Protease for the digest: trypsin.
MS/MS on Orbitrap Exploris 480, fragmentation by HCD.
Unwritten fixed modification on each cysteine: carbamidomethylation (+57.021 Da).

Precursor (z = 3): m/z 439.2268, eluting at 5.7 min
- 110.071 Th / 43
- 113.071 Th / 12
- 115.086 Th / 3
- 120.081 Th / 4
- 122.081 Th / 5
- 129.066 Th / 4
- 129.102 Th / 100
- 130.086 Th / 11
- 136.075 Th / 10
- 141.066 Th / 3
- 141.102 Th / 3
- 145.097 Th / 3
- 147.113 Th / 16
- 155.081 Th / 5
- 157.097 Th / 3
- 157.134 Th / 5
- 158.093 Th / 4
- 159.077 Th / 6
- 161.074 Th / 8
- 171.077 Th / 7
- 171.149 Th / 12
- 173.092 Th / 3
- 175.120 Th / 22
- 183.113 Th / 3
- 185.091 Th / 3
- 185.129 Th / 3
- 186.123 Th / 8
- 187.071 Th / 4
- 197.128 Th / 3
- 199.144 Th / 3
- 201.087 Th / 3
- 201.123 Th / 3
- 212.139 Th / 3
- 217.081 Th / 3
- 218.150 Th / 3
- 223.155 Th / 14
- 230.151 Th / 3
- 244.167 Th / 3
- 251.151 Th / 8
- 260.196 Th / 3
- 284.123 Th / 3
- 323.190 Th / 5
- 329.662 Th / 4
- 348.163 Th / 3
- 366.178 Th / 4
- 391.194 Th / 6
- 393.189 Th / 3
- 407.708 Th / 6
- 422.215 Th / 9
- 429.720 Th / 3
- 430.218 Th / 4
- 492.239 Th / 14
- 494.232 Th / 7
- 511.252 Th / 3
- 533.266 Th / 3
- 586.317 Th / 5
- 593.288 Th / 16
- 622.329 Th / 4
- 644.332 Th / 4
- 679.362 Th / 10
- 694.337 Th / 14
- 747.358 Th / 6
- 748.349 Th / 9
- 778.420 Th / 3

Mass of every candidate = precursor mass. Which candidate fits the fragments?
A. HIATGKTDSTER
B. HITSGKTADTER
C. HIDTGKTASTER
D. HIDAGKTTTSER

Best fit: D
Totals of matched b and y ions: 4 for A, 3 for B, 5 for C and 10 for D.

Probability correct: 99%
Annotation: H immonium 110.07 | y1 175.12 | y5 593.29 | a2 223.16 | y6 694.34 | y4 492.24 | b2 251.15 | b5 494.23 | y3 391.19 | b3 366.18 | y1-NH3 158.09 | b6 622.33 | b3-H2O 348.16 | y10++ 533.27